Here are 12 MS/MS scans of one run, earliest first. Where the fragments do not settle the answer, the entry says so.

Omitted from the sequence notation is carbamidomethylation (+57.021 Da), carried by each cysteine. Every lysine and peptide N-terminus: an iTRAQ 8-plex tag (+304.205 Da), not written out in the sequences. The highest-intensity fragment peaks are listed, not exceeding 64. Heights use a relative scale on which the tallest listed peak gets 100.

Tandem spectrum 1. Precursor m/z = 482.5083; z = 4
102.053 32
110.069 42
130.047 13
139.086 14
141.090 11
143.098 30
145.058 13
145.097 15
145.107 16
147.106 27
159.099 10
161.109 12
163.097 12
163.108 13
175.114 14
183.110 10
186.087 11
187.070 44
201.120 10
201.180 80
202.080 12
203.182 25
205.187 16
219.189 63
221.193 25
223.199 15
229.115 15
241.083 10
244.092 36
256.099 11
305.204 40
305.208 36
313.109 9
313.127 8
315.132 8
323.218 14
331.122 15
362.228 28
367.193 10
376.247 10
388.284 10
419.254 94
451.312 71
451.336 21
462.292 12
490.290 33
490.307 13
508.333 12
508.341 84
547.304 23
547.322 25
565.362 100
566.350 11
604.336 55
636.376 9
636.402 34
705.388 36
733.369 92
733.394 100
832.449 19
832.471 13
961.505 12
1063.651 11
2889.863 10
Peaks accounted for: y1 at 451.312 | y2 at 508.341 | y3 at 565.362 | y4 at 636.402 | b1 at 362.228 | b2 at 419.254 | b3 at 490.290 | b4 at 547.322 | b5 at 604.336 | b6 at 733.369 | b7 at 832.449 | b8 at 961.505 | a3 at 462.292 | a6 at 705.388 | int. GAG at 186.087 | int. GGE at 244.092 | int. AGGE at 315.132
Peptide matches: {"GGAGGEVESGGEAGGK": "firm, 99%"}
Elemental formula: C65[13C]14H131N23[15N]2O30
Intensity explained: 43%
Backbone bonds with an ion: 12 of 15
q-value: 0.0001

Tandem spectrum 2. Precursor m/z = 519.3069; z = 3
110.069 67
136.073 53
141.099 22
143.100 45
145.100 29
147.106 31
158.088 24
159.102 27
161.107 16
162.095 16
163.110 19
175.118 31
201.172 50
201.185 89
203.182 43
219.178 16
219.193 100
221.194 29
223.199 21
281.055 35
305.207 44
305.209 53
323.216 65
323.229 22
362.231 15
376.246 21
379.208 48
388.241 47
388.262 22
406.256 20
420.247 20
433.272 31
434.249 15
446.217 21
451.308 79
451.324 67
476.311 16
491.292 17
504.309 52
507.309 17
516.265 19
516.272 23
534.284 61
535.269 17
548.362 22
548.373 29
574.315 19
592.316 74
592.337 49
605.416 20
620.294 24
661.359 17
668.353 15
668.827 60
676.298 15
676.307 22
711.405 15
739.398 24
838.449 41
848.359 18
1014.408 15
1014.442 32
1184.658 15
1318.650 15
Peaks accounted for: y1 at 451.324 | y2 at 548.373 | b1 at 433.272 | b2 at 504.309 | b5 at 838.449 | a2 at 476.311 | immonium Y at 136.073
Peptide matches: {"QAYGNLGPK": "good, 90%"}
Elemental formula: C56[13C]14H114N18[15N]2O19
Intensity explained: 14%
Backbone bonds with an ion: 5 of 8
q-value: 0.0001
Species: Arachis hypogaea

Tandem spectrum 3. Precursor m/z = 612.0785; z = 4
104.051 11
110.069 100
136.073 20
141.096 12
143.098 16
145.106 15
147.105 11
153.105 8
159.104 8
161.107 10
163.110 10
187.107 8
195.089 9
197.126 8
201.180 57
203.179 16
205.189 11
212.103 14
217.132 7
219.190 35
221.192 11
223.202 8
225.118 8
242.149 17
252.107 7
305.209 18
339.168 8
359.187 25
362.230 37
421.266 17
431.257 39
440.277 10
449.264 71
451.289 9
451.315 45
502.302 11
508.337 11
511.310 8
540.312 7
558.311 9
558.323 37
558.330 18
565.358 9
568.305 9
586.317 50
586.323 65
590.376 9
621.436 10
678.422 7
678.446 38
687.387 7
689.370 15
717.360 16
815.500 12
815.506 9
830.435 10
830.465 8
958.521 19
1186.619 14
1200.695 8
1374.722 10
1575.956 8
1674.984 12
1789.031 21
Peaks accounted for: y1 at 451.315 | y3 at 621.436 | y4 at 678.446 | y5 at 815.506 | y10 at 1374.722 | b1 at 362.230 | b2 at 449.264 | b3 at 586.323 | b4 at 717.360 | b4++ at 359.187 | b5 at 830.435 | b6 at 958.521 | b8 at 1186.619 | b2-H2O at 431.257 | b3-H2O at 568.305 | a2 at 421.266 | a3 at 558.330 | a4 at 689.370 | int. HG at 195.089 | int. LQ at 242.149 | int. HGG at 252.107 | immonium M at 104.051 | immonium H at 110.069
Peptide matches: {"GSHMLQIDVDTEHGGLK": "firm, 99%"}
Elemental formula: C91[13C]14H173N29[15N]2O33S
Intensity explained: 52%
Backbone bonds with an ion: 12 of 16
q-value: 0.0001

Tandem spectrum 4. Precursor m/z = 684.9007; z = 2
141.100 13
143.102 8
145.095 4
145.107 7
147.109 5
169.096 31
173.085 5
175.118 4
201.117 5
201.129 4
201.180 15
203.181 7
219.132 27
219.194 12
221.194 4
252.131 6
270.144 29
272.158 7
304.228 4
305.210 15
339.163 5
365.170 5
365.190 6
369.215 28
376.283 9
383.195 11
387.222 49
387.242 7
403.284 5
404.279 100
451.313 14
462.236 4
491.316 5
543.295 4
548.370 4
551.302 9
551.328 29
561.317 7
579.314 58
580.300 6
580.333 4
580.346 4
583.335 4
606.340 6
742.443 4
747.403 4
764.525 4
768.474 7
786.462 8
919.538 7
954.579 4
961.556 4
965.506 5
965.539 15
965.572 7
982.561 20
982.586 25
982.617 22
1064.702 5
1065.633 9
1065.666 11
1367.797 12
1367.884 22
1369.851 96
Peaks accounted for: y2 at 219.132 | y4 at 387.222 | y6 at 583.335 | y10 at 965.539 | b1 at 404.279 | b5 at 786.462 | b7 at 982.586 | y3-H2O at 272.158 | y4-H2O at 369.215 | a1 at 376.283 | int. PAT-H2O at 252.131 | int. PAT at 270.144 | int. PPSTPV at 579.314 | tag ion at 305.210
Peptide matches: {"VPPSTPVPATV": "good, 90%"}
Elemental formula: C56[13C]7H105N14[15N]O18
Intensity explained: 43%
Backbone bonds with an ion: 4 of 10
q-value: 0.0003
Species: Arachis hypogaea

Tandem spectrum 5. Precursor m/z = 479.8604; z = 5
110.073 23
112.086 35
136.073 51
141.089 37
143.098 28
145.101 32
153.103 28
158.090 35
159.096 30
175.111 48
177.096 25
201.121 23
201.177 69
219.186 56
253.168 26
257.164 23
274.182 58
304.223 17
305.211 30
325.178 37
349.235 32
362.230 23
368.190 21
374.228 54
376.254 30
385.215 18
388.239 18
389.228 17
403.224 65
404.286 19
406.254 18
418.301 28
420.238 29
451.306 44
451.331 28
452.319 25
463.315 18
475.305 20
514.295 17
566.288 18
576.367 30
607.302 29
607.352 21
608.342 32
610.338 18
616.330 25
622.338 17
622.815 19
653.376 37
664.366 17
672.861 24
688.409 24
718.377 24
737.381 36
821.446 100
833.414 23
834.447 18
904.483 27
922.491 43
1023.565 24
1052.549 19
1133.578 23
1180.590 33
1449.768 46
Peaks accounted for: y2 at 274.182 | y3 at 403.224 | y7 at 833.414 | y10++ at 608.342 | y11++ at 672.861 | y12++ at 737.381 | b5 at 821.446 | b6 at 922.491 | b8 at 1180.590 | b10 at 1449.768 | y1-NH3 at 158.090 | y2-NH3 at 257.164 | y3-H2O at 385.215 | y11-NH3++ at 664.366 | b4-H2O at 688.409 | b6-H2O at 904.483 | b16-H2O++ at 1052.549 | immonium R-NH3 at 112.086 | tag ion at 305.211
Peptide matches: {"RGTSDTEELRLPEGFEVR": "good, 90%"}
Elemental formula: C95[13C]7H167N30[15N]O35
Intensity explained: 35%
Backbone bonds with an ion: 8 of 17
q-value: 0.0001

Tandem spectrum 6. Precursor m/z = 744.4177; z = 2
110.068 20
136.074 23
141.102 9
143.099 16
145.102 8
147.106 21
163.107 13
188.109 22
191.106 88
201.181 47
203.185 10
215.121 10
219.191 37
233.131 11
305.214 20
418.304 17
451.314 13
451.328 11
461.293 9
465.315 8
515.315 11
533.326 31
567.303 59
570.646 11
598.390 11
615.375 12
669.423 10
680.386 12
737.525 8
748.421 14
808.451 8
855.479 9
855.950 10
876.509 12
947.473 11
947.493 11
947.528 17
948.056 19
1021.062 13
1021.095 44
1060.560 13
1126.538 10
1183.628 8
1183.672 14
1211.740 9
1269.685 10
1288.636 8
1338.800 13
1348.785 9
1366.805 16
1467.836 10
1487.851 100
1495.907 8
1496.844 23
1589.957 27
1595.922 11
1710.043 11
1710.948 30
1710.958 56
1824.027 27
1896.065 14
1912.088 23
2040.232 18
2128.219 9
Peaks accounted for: y1 at 451.314 | y4 at 808.451 | b1 at 418.304 | b2 at 533.326 | b3 at 680.386 | b2-H2O at 515.315 | tag ion at 305.214
Peptide matches: {"LDFPEMK": "fair, 80%", "EVFENNK": "speculative, 5%"}
The evidence is split between these peptides.

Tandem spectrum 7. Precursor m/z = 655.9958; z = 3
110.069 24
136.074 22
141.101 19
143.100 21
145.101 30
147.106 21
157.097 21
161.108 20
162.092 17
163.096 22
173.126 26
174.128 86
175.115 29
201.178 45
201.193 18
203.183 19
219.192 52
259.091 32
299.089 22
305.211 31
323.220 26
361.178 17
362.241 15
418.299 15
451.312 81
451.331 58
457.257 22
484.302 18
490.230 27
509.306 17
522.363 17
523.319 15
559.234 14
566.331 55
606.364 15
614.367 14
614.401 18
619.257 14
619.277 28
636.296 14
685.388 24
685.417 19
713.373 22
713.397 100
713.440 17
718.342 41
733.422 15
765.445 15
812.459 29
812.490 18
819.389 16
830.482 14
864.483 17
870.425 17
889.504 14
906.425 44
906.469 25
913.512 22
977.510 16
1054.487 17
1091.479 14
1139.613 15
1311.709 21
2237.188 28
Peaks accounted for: y3 at 361.178 | y4 at 490.230 | y5 at 619.277 | y6 at 718.342 | y7 at 819.389 | y8 at 906.425 | b1 at 362.241 | b2 at 509.306 | b3 at 566.331 | b4 at 713.397 | b5 at 812.459 | b6 at 913.512
Peptide matches: {"GFGFVTM(ox)STVEEADR": "firm, 99%"}
Elemental formula: C78[13C]7H132N21[15N]O29S
Intensity explained: 25%
Backbone bonds with an ion: 12 of 14
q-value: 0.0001
Species: Arachis hypogaea

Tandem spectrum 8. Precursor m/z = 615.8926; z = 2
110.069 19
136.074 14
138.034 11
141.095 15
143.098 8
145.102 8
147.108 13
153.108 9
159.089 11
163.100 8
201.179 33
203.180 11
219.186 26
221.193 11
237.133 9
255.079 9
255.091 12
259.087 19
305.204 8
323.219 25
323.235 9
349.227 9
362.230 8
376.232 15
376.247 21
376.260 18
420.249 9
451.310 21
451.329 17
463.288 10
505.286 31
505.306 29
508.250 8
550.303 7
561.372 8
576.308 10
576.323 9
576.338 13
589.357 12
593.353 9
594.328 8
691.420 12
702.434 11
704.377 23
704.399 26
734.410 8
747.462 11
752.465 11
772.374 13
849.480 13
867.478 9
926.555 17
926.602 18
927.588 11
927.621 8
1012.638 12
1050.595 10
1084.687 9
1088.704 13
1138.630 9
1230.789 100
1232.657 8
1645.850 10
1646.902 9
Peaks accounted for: b1 at 362.230 | b3 at 589.357 | b4 at 702.434 | b6-NH3 at 926.555 | a3 at 561.372 | precursor at 1230.789
Peptide matches: {"GNLILQLR": "good, 85%"}
Elemental formula: C48[13C]7H99N16[15N]O14
Intensity explained: 17%
Backbone bonds with an ion: 3 of 7
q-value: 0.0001

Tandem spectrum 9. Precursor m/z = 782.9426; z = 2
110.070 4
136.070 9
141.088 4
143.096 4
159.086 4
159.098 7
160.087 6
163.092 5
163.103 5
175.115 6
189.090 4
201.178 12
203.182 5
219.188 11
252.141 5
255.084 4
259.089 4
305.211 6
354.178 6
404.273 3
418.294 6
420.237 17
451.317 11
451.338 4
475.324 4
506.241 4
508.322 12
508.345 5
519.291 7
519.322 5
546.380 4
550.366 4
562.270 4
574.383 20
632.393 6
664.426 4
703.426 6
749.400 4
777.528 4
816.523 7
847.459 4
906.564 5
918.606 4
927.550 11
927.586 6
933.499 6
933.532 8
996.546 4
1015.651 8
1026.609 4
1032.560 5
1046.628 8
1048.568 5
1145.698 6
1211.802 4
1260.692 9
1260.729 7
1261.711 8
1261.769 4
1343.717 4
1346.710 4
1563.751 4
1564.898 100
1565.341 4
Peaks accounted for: y7 at 749.400 | y9 at 933.499 | b1 at 420.237 | b3 at 632.393 | b4 at 703.426 | b5 at 816.523 | y5-NH3 at 562.270 | precursor at 1564.898 | tag ion at 305.211
Peptide matches: {"DVIALLGGPSYR": "good, 90%"}
Elemental formula: C64[13C]7H117N18[15N]O20
Intensity explained: 32%
Backbone bonds with an ion: 4 of 11
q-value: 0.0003

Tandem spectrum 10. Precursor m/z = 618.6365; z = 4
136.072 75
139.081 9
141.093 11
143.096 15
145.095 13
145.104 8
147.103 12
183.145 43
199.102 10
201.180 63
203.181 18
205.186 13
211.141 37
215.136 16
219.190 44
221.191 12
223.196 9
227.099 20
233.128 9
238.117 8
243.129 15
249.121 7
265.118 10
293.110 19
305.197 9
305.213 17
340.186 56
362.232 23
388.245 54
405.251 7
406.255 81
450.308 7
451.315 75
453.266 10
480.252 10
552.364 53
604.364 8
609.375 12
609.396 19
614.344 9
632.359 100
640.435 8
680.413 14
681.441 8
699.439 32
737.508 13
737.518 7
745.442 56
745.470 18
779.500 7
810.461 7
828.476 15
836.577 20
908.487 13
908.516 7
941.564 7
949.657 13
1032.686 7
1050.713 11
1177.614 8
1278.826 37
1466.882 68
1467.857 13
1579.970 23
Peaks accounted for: y1 at 451.315 | y2 at 552.364 | y3 at 609.396 | y3++ at 305.197 | y4 at 680.413 | y5 at 779.500 | b1 at 737.508 | b2 at 836.577 | b3 at 949.657 | b4 at 1050.713 | b6 at 1278.826 | b8 at 1466.882 | b9 at 1579.970 | b4-H2O at 1032.686 | tag ion at 305.213
Peptide matches: {"KVITLDMGLLVAGTK": "firm, 99%"}
Elemental formula: C91[13C]21H199N26[15N]3O29S
Intensity explained: 27%
Backbone bonds with an ion: 12 of 14
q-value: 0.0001

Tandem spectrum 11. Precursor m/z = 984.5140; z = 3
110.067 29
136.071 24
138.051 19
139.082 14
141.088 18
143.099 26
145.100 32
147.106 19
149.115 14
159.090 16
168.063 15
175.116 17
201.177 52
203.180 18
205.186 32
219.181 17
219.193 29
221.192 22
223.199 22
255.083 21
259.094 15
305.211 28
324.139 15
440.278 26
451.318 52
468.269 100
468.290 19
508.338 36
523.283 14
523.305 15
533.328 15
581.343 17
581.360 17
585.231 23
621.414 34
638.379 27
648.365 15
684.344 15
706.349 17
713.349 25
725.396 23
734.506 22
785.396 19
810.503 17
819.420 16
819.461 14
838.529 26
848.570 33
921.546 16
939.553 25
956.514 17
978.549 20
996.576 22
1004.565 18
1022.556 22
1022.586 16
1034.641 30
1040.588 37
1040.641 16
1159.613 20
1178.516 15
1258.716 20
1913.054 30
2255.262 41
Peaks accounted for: y1 at 451.318 | y2 at 508.338 | y3 at 621.414 | y4 at 734.506 | y6 at 1034.641 | y14++ at 956.514 | b1 at 468.269 | b2 at 581.360 | b3 at 638.379 | b6 at 939.553 | b7 at 1040.588 | b6-H2O at 921.546 | b7-H2O at 1022.586 | a1 at 440.278 | int. PPCTE at 585.231 | immonium W at 159.090 | tag ion at 305.211
Peptide matches: {"YIGSLTTPPCTEGVHWNILGK": "firm, 99%"}
Elemental formula: C120[13C]14H211N33[15N]2O37S
Intensity explained: 35%
Backbone bonds with an ion: 10 of 20
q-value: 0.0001
Species: Arachis hypogaea

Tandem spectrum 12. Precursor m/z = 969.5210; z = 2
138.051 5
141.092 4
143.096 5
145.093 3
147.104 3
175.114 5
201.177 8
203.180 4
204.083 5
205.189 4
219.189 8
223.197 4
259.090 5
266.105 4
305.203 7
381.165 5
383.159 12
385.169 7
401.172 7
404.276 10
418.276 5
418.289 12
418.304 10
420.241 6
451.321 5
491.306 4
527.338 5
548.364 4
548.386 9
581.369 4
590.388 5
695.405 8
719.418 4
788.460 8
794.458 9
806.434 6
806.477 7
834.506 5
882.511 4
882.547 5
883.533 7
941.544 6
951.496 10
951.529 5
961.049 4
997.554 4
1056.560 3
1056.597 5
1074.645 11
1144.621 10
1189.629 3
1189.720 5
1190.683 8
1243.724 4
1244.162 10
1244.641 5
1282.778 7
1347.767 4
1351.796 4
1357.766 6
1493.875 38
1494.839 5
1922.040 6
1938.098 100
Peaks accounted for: y5 at 527.338 | y8 at 882.511 | y9 at 997.554 | y10 at 1144.621 | b1 at 418.289 | b2 at 581.369 | b3 at 695.405 | b4 at 794.458 | b5 at 941.544 | b6 at 1056.560
Peptide matches: {"IYNVFDNQLPAALR": "good, 90%"}
Elemental formula: C82[13C]7H140N23[15N]O24
Intensity explained: 13%
Backbone bonds with an ion: 7 of 13
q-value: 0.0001

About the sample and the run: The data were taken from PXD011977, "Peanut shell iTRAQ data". The sample originates from Arachis hypogaea. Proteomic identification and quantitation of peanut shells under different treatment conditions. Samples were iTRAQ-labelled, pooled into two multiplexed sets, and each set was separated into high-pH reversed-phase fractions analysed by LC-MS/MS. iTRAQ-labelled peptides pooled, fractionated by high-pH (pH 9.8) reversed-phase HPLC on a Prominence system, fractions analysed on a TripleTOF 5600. Experimental condition: run type: fraction series; material: shell; extract: high-pH reversed-phase peptide fraction; itraq channels: mixed treatment conditions. Proteolysis was carried out with trypsin. Source instrument: TripleTOF 5600.